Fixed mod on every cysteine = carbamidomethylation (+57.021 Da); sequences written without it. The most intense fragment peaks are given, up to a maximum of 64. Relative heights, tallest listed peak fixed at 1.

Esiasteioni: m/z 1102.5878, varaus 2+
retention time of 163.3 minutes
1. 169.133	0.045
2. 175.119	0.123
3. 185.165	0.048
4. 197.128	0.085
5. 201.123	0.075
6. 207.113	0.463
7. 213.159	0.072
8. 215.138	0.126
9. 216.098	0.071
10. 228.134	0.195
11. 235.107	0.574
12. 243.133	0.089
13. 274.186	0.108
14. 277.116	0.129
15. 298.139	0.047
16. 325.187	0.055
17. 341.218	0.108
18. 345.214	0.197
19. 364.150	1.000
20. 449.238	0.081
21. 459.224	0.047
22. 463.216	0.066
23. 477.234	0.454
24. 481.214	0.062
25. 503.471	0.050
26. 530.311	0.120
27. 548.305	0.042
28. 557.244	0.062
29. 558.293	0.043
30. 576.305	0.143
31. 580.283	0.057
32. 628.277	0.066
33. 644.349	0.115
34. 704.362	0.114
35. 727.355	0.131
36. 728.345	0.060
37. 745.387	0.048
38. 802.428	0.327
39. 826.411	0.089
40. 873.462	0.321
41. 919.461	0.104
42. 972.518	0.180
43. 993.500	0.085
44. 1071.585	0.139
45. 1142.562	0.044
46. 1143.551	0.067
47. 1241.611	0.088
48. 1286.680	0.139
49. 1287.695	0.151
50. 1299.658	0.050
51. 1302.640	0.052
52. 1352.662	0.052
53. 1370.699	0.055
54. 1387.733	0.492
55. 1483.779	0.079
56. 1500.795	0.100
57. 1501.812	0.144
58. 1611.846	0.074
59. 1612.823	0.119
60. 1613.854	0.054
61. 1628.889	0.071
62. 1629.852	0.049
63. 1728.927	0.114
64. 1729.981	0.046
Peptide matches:
  SFEIVQITSQVVAGTNHFVK (confidence 99%)
Elemental formula: C100H158N26O30 | Theoretical neutral mass: 2203.1637 Da | Intensity explained: 73% | Protein match: Cysteine protease inhibitor (Cys, Q7YW72)
What each peak is: 530.311 = y4; 644.349 = y5; 745.387 = y6; 802.428 = y7; 873.462 = y8; 972.518 = y9; 1071.585 = y10; 1286.680 = y12; 1387.733 = y13; 1500.795 = y14; 1628.889 = y15; 235.107 = b2; 364.150 = b3; 477.234 = b4; 576.305 = b5; 704.362 = b6; 1370.699 = y13-NH3; 1483.779 = y14-NH3; 1611.846 = y15-NH3; 459.224 = b4-H2O; 558.293 = b5-H2O; 207.113 = a2; 449.238 = a4; 548.305 = a5; 185.165 = int IV-CO; 197.128 = int IT-H2O; 213.159 = int IV; 215.138 = int IT; 216.098 = int SQ; 228.134 = int VQ; 243.133 = int EI; 277.116 = int FE; 341.218 = int IVQ; 1287.695 = y12 M+1

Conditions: The biological source of the sample is Schistosoma mansoni. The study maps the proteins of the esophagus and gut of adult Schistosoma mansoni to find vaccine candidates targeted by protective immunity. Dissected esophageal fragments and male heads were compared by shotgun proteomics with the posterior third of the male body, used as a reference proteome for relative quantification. Experimental condition: material: male posterior third (back end); time: adult, 45 days after mouse infection; sex: male. The proteins underwent trypsin digestion.